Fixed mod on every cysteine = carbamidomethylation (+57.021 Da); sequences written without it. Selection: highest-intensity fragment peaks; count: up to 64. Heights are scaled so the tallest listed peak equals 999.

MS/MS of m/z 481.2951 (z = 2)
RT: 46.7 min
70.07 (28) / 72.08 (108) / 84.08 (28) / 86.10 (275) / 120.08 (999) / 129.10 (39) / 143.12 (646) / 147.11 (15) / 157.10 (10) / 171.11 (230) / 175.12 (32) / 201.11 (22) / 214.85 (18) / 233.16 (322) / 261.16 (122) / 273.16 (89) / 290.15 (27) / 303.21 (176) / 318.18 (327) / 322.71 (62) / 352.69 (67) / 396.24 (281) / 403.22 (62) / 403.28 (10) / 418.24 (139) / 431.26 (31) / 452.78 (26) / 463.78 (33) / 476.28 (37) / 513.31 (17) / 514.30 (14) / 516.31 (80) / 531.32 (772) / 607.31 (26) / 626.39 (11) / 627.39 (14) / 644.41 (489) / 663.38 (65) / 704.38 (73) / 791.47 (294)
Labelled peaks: 84.08 (Imm-K-NH3), 86.10 (Imm-L/I), 120.08 (Imm-F), 129.10 (y1-H2O), 143.12 (a2), 147.11 (y1), 171.11 (b2), 233.16 (internal-LF-CO), 261.16 (internal-LF), 303.21 (y2), 318.18 (b3), 322.71 (y5++), 396.24 (y6++), 418.24 (y3), 431.26 (b4), 452.78 (y7++), 513.31 (y4-H2O), 531.32 (y4), 626.39 (y5-H2O), 644.41 (y5), 791.47 (y6)
Best match: GLFIIDRK (prob. 0.99)
Modified residues: none; Chemical formula: C45H76N12O11; Calculated monoisotopic mass: 960.5757 Da; Protein's organism: Nasonia vitripennis; Measured neutral mass: 960.576 Da; Residues whose order the peaks leave open: none

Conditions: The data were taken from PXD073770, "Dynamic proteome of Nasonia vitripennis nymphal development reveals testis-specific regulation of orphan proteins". The biological material was derived from Nasonia vitripennis. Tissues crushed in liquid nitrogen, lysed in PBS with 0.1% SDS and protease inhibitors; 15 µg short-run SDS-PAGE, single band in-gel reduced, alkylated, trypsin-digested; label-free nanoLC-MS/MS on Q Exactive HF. The peptides come from proteins digested with trypsin. What were the spectra measured on? Q Exactive HF.